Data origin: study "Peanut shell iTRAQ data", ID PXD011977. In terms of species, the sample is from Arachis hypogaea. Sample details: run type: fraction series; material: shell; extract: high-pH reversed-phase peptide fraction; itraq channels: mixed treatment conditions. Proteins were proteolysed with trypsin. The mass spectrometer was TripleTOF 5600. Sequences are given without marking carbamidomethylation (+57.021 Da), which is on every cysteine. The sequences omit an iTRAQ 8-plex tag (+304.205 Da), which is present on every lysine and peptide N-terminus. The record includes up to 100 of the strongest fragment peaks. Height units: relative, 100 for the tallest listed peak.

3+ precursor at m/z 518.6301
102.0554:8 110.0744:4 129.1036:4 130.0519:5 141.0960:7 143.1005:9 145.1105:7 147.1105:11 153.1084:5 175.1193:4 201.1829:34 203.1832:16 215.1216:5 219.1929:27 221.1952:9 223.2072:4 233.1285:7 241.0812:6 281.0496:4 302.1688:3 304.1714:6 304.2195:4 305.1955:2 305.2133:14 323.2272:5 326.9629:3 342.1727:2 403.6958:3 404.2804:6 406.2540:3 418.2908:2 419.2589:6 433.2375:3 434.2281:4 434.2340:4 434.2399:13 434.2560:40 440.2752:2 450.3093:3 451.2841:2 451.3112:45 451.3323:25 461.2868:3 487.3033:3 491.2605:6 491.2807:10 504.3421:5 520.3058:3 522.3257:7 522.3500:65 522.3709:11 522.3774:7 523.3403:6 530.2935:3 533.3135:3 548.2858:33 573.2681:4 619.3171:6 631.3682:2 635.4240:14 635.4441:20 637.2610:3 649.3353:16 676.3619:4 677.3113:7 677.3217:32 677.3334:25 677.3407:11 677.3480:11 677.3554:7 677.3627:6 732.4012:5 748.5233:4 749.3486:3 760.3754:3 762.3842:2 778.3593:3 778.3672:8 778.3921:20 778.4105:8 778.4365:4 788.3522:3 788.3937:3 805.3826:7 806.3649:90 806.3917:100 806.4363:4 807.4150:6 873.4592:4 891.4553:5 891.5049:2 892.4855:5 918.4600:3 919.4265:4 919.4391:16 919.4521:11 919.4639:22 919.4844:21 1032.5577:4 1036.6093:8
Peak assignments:
451.3112	y1
522.3500	y2
635.4441	y3
748.5233	y4
434.2560	b1
491.2807	b2
677.3407	b4
806.3917	b5
919.4639	b6
1032.5577	b7
504.3421	y2-H2O
530.2935	b3-H2O
406.2540	a1
520.3058	a3
778.3921	a5
102.0554	immonium E
305.2133	whole tag
First choice: EGGEEIIAK (confidence 99%)
Chemical formula: C54[13C]14H116N16[15N]2O22; Calculated monoisotopic mass: 1552.8922 Da; Precursor error: -15.2 ppm; Intensity explained: 35%; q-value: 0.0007; Neutral mass: 1552.868 Da; Stretches of unproven order: G3-E4